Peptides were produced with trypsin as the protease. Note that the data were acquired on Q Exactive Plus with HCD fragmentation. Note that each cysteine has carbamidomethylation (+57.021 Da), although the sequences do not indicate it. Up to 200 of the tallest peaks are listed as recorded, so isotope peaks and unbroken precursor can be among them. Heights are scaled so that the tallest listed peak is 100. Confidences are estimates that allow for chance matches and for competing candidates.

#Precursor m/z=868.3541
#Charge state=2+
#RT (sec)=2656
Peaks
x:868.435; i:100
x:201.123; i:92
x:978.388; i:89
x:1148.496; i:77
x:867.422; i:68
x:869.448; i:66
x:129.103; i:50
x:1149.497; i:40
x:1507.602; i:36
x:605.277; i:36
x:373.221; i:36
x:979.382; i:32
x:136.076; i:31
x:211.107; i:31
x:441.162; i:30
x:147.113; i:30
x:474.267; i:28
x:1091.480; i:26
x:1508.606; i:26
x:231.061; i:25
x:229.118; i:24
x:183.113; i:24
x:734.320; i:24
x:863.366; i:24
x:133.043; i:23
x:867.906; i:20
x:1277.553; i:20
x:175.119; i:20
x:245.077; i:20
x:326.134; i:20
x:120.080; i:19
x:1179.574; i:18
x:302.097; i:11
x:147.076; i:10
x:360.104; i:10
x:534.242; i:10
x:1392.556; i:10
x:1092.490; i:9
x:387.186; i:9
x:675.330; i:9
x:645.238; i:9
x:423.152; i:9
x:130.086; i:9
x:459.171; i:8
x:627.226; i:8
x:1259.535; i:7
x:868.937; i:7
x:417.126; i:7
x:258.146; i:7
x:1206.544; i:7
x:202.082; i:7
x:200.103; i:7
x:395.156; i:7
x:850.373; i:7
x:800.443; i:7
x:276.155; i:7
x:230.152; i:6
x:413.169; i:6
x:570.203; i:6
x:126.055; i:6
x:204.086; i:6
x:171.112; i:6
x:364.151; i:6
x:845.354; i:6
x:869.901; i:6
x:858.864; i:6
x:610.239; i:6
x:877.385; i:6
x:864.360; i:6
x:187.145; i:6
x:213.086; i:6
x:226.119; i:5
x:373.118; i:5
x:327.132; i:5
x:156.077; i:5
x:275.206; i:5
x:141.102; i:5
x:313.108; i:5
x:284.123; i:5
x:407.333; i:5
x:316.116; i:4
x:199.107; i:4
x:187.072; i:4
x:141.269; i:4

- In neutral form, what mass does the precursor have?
  A neutral mass of 1734.694 Da follows from (m/z − 1.00728) × 2.

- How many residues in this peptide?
  15 amino acid residues.

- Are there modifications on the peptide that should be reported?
  Nope.

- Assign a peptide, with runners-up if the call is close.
  EVDDEGIDEEAEEKE [near certain, 99%]

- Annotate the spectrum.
  internal-GI: 171.112
internal-EG: 187.072
a2: 201.123
b2-H2O: 211.107
b2: 229.118
internal-DD: 231.061
internal-DE: 245.077
y2-H2O: 258.146
y2: 276.155
internal-DEG: 302.097
b3-H2O: 326.134
internal-DDE: 360.104
y3-H2O: 387.186
internal-DDEG: 417.126
b4-H2O: 441.162
b4: 459.171
y4: 534.242
b5-H2O: 570.203
y5: 605.277
b6-H2O: 627.226
b6: 645.238
y6: 734.320
y7-H2O: 845.354
y7: 863.366
y8: 978.388
y9: 1091.480
y9 isotope: 1092.490
y10: 1148.496
y10 isotope: 1149.497
y11-H2O: 1259.535
y11: 1277.553
y12: 1392.556
y13: 1507.602
y13 isotope: 1508.606

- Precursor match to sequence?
  The mass error is -1.1 ppm, as the calculated m/z is 868.3551.

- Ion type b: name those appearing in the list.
  b2, b4 and b6.